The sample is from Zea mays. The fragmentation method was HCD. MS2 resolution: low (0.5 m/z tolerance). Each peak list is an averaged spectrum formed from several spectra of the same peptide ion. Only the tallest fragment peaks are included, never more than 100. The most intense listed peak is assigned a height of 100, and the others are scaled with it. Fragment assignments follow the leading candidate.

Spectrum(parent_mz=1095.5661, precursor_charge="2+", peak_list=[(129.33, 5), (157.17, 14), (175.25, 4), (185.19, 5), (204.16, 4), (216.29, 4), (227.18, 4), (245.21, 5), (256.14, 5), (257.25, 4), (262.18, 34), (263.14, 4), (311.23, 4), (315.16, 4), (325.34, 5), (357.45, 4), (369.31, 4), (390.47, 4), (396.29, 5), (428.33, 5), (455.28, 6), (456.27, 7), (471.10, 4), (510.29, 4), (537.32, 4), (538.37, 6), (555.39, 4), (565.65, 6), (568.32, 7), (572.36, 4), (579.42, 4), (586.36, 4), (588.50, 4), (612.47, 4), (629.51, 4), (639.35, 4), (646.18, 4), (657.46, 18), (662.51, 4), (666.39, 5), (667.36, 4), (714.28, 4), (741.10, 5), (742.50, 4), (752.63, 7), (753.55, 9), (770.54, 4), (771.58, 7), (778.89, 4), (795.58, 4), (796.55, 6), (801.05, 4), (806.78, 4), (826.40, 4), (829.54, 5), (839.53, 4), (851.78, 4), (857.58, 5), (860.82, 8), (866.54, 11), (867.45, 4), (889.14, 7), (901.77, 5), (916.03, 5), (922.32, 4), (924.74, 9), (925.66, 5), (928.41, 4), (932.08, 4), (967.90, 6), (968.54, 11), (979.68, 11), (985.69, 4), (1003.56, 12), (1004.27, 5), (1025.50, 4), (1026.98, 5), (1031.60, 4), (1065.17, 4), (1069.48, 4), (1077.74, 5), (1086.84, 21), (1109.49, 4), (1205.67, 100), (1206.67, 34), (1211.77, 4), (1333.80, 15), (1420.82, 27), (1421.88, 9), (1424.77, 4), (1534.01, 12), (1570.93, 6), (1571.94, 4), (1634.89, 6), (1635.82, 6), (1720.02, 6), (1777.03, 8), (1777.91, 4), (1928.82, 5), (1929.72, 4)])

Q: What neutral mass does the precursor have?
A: In daltons, 2189.118, from (m/z − 1.00728) × 2.

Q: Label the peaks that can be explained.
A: y11 1205.67; y2 262.18; y11 M+1 1206.67; y13 1420.82; p-H2O++ 1086.84; b8 657.46; y12 1333.80; a2 or y1-H2O 157.17; y20++ 1003.56; y14 1534.01; y9 979.68; y8 866.54; y13 M+1 1421.88; y18++ 924.74; y7 753.55; y17 1777.03; y17++ 889.14; b9-H2O 752.63; y16 1720.02; a10 829.54; b4-H2O 325.34; y2-NH3 245.21; y6 666.39; b10 857.58; b2 185.19; b5-H2O 396.29; b3 256.14; y17 M+1 1777.91; a8 629.51; b11 985.69; b13 1211.77; y5 579.42; b8-H2O 639.35; b9 770.54; b10-H2O 839.53; y1 175.25; b7-H2O 510.29; y8 M+1 867.45; a9 742.50

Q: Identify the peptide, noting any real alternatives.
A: AIASAGGELSKPEILSSTTDSR
Confidence: near certain

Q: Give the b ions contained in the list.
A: b2, b3, b8, b9, b10, b11 and b13.